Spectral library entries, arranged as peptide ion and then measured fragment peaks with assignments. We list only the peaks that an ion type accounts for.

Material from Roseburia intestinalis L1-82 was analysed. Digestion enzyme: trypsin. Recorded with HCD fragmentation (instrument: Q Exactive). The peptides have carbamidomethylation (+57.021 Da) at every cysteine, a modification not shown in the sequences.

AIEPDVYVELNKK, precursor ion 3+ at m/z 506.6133
129.102 -> I=23 "y1-H2O"
130.086 -> I=5 "y1-NH3"
136.076 -> I=28 "immonium Y"
147.113 -> I=8 "y1"
157.133 -> I=100 "a2"
185.092 -> I=6 "internal-PD-CO"
185.128 -> I=33 "b2"
187.107 -> I=22 "internal-DV-CO"
199.108 -> I=4 "internal-EP-CO"
201.123 -> I=4 "internal-VE-CO"
209.092 -> I=18 "internal-EP-H2O"
213.087 -> I=27 "internal-PD"
215.102 -> I=2 "internal-DV"
215.139 -> I=6 "internal-IE-CO"
227.103 -> I=3 "internal-EP"
228.134 -> I=2 "internal-LN"
229.118 -> I=3 "internal-VE"
235.144 -> I=7 "internal-VY-CO"
243.133 -> I=3 "internal-IE"
243.145 -> I=7 "internal-NK"
263.139 -> I=5 "internal-VY"
275.207 -> I=6 "y2"
312.155 -> I=12 "internal-PDV"
314.170 -> I=2 "b3"
324.119 -> I=14 "internal-EPD-H2O"
342.129 -> I=2 "internal-EPD"
371.240 -> I=8 "y3-H2O"
372.222 -> I=2 "y3-NH3"
378.165 -> I=2 "internal-DVY"
389.250 -> I=8 "y3"
392.181 -> I=3 "internal-YVE"
402.224 -> I=2 "y10+++"
447.258 -> I=4 "y7++"
475.218 -> I=3 "internal-PDVY"
496.791 -> I=2 "y8++"
502.334 -> I=8 "y4"
554.306 -> I=2 "y9++"
602.832 -> I=10 "y10++"
613.367 -> I=2 "y5-H2O"
631.376 -> I=15 "y5"
658.348 -> I=7 "y11-H2O++"
703.330 -> I=2 "internal-PDVYVE"
730.444 -> I=17 "y6"
876.483 -> I=2 "y7-NH3"
893.508 -> I=25 "y7"
992.578 -> I=5 "y8"
1107.604 -> I=5 "y9"
Assignment confidence: very high

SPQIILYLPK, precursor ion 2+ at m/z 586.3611
84.045 -> I=29 "immonium Q-NH3"
84.081 -> I=23 "immonium K-NH3"
86.097 -> I=79 "immonium L/I"
101.071 -> I=77 "immonium Q"
101.108 -> I=5 "immonium K"
129.102 -> I=28 "y1-H2O"
130.086 -> I=9 "y1-NH3"
136.076 -> I=23 "immonium Y"
147.113 -> I=20 "y1"
157.097 -> I=48 "a2"
167.081 -> I=6 "b2-H2O"
183.149 -> I=3 "internal-LP-CO"
185.092 -> I=25 "b2"
198.124 -> I=5 "internal-PQ-CO"
199.181 -> I=9 "internal-II-CO"
211.144 -> I=3 "internal-LP"
214.155 -> I=7 "internal-QI-CO"
226.118 -> I=27 "internal-PQ"
226.155 -> I=21 "y2-H2O"
227.175 -> I=15 "internal-II"
242.150 -> I=6 "internal-QI"
244.165 -> I=100 "y2"
249.159 -> I=4 "internal-LY-CO"
277.155 -> I=7 "internal-LY"
295.140 -> I=6 "b3-H2O"
313.150 -> I=16 "b3"
339.202 -> I=11 "internal-PQI"
340.260 -> I=8 "internal-IIL"
355.233 -> I=4 "internal-QII"
357.250 -> I=14 "y3"
390.238 -> I=19 "internal-ILY"
398.239 -> I=6 "a4"
408.223 -> I=2 "b4-H2O"
426.234 -> I=9 "b4"
452.287 -> I=4 "internal-PQII"
468.318 -> I=3 "internal-QIIL"
503.322 -> I=12 "internal-IILY"
520.313 -> I=10 "y4"
534.328 -> I=3 "y9-NH3++"
539.317 -> I=5 "b5"
542.842 -> I=9 "y9++"
565.371 -> I=3 "internal-PQIIL"
633.396 -> I=9 "y5"
652.406 -> I=4 "b6"
728.434 -> I=2 "internal-PQIILY"
746.481 -> I=21 "y6"
859.565 -> I=12 "y7"
970.595 -> I=3 "y8-NH3"
987.625 -> I=10 "y8"
Assignment confidence: very high

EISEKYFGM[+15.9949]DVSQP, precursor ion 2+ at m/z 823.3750
116.071 -> I=57 "y1"
120.081 -> I=12 "immonium F"
136.076 -> I=15 "immonium Y"
169.097 -> I=4 "internal-VS-H2O"
173.128 -> I=3 "internal-IS-CO"
187.108 -> I=24 "internal-VS"
189.087 -> I=3 "internal-SE-CO"
198.088 -> I=9 "internal-SQ-H2O"
199.071 -> I=14 "internal-SE-H2O"
201.123 -> I=3 "internal-IS"
205.064 -> I=9 "internal-GM[+15.9949]"
215.103 -> I=4 "internal-DV"
215.139 -> I=100 "a2"
216.098 -> I=60 "internal-SQ"
217.082 -> I=14 "internal-SE"
225.123 -> I=12 "b2-H2O"
226.118 -> I=35 "y2-H2O"
227.102 -> I=46 "y2-NH3"
243.134 -> I=32 "b2"
244.129 -> I=4 "y2"
263.069 -> I=3 "internal-M[+15.9949]D"
312.155 -> I=14 "b3-H2O"
314.134 -> I=17 "y3-NH3"
315.166 -> I=2 "internal-VSQ"
320.091 -> I=20 "internal-GM[+15.9949]D"
327.166 -> I=3 "internal-SEK-H2O"
330.166 -> I=3 "b3"
331.162 -> I=7 "y3"
345.177 -> I=4 "internal-SEK"
413.203 -> I=2 "y4-NH3"
419.161 -> I=3 "internal-GM[+15.9949]DV"
441.199 -> I=4 "b4-H2O"
467.161 -> I=10 "internal-FGM[+15.9949]D"
508.242 -> I=2 "internal-SEKY"
515.197 -> I=3 "internal-YFGM[+15.9949]"
587.307 -> I=4 "b5"
608.765 -> I=3 "b10++"
732.356 -> I=17 "b6-H2O"
750.367 -> I=15 "b6"
869.444 -> I=3 "a7"
879.427 -> I=10 "b7-H2O"
897.434 -> I=15 "b7"
936.444 -> I=7 "b8-H2O"
1198.512 -> I=13 "b10-H2O"
1216.518 -> I=22 "b10"
1297.591 -> I=3 "b11-H2O"
1385.607 -> I=5 "b12-NH3"
1402.621 -> I=3 "b12"
Assignment confidence: very high

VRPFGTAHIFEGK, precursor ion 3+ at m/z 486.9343
102.055 -> I=7 "immonium E"
110.071 -> I=100 "immonium H"
112.087 -> I=1 "immonium R-NH3"
120.081 -> I=25 "b2-NH3++"
129.102 -> I=57 "y1-H2O"
130.086 -> I=23 "y1-NH3"
147.113 -> I=19 "y1"
159.076 -> I=4 "internal-GT"
186.123 -> I=9 "y2-H2O"
187.071 -> I=1 "internal-EG"
187.108 -> I=14 "y2-NH3"
204.134 -> I=41 "y2"
209.103 -> I=4 "internal-AH"
223.155 -> I=6 "internal-HI-CO"
233.165 -> I=5 "internal-IF-CO"
239.150 -> I=16 "b2-NH3"
249.122 -> I=4 "internal-FE-CO"
251.150 -> I=5 "internal-HI"
256.176 -> I=6 "b2"
261.159 -> I=3 "internal-IF"
277.118 -> I=4 "internal-FE"
315.166 -> I=9 "y3-H2O"
320.682 -> I=1 "b6-H2O++"
322.187 -> I=2 "internal-AHI"
329.687 -> I=3 "b6++"
333.177 -> I=7 "y3"
334.139 -> I=3 "internal-FEG"
365.697 -> I=11 "y6++"
401.217 -> I=3 "y7++"
424.730 -> I=3 "b8-H2O++"
433.735 -> I=35 "b8++"
480.245 -> I=17 "y4"
480.929 -> I=4 "p-H2O+++"
490.278 -> I=9 "b9++"
527.262 -> I=1 "internal-HIFE"
557.319 -> I=4 "b5"
563.810 -> I=1 "b10++"
593.329 -> I=13 "y5"
602.308 -> I=3 "y11++"
628.332 -> I=4 "b11++"
630.375 -> I=1 "a6"
640.354 -> I=4 "b6-H2O"
656.842 -> I=1 "b12++"
658.364 -> I=6 "b6"
701.409 -> I=16 "a7"
729.403 -> I=30 "b7"
838.466 -> I=1 "a8"
866.462 -> I=10 "b8"
959.487 -> I=1 "y9"
979.542 -> I=2 "b9"
Assignment confidence: very high